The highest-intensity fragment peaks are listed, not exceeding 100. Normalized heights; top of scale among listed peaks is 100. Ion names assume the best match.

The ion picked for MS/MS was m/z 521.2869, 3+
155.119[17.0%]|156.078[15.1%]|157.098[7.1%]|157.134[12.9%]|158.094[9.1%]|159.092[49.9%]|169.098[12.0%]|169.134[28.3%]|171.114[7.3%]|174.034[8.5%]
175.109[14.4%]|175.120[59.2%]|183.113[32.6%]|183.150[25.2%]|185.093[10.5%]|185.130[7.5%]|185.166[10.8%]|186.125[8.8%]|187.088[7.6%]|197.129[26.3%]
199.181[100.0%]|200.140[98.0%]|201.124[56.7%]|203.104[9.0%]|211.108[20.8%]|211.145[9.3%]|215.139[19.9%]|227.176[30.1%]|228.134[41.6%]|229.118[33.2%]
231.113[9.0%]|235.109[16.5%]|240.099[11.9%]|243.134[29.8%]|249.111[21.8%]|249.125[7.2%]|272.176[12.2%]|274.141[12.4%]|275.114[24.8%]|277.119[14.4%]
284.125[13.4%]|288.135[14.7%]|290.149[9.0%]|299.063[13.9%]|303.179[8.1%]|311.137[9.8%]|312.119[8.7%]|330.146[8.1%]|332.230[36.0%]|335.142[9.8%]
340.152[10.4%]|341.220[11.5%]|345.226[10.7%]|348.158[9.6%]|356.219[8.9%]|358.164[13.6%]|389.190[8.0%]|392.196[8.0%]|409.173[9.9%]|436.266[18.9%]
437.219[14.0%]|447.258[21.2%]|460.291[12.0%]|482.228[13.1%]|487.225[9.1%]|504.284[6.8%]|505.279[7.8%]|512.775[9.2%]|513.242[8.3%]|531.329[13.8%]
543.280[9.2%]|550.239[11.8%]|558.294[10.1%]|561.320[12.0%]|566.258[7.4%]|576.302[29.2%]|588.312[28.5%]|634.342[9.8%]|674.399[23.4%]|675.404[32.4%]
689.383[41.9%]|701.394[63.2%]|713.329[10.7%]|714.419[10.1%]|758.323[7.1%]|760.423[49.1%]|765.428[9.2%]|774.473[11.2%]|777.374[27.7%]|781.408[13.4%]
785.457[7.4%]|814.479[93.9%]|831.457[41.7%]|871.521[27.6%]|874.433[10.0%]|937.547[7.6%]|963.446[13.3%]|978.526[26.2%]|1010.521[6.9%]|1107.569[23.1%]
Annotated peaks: 199.18 is a2, 760.42 is y6, 689.38 is y5, 831.46 is y7, 332.23 is y2, 227.18 is b2, 576.30 is y4, 978.53 is y8, 1107.57 is y9, 447.26 is y3, 358.16 is internal EVE, 340.15 is internal EVE-H2O, 558.29 is y4-H2O, 348.16 is internal EFA, 543.28 is internal LEDK[+57.0215], 290.15 is internal FAA, 356.22 is b3, 330.15 is internal EFA-H2O
Proposed peptides:
1. LLEVEFAALEDK[+57.0215]K: low, 60%
2. LLEVEFAALEDKK[+57.0215]: very low, 10%
3. other: very low, 30%
Observed mass: 1560.839 Da

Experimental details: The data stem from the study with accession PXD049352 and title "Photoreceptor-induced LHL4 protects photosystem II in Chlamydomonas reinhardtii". Organism: Chlamydomonas reinhardtii. Cleaved with trypsin. Mass spectrometer: Orbitrap Exploris 480.